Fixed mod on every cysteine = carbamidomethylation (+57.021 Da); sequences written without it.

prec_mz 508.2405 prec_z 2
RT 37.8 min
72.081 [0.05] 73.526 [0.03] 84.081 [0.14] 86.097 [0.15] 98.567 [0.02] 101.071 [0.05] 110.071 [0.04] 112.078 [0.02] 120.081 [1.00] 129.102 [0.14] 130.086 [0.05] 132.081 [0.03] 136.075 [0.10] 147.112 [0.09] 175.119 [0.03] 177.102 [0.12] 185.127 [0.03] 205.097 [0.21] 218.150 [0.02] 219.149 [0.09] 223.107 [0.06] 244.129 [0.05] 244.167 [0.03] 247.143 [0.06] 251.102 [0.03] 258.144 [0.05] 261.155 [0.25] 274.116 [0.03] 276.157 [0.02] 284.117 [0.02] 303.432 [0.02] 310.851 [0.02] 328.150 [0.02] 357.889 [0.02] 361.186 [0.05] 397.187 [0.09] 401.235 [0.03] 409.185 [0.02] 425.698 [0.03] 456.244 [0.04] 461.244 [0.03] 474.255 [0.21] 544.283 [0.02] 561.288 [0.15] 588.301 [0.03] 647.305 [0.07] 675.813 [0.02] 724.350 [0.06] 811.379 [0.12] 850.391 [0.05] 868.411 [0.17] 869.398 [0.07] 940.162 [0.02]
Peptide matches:
  FGSYSPTEK: 99%
Theoretical neutral mass: 1014.4658 Da
Mass error: +0.6 ppm
Matched intensity: 68%
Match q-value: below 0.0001
Neutral mass: 1014.466 Da
Fragment matches: immonium K-NH3 84.081, immonium F 120.081, y1-H2O 129.102, y1-NH3 130.086, immonium Y 136.075, y1 147.112, a2 177.102, b2 205.097, internal-SY-CO 223.107, internal-SY 251.102, y2-H2O 258.144, b3-H2O 274.116, y2 276.157, internal-PTE 328.150, y7-H2O++ 397.187, y8-H2O++ 425.698, y4-H2O 456.244, y4 474.255, y5 561.288, y6 724.350, y7 811.379, y8-H2O 850.391, y8 868.411

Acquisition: Taxonomy: Bacillus atrophaeus ATCC 9372. Experimental condition: strain: ATCC 9372; material: spores; extract: SDS-PAGE single band, trypsin digest. Enzyme: trypsin. For these measurements the instrument was Q Exactive HF.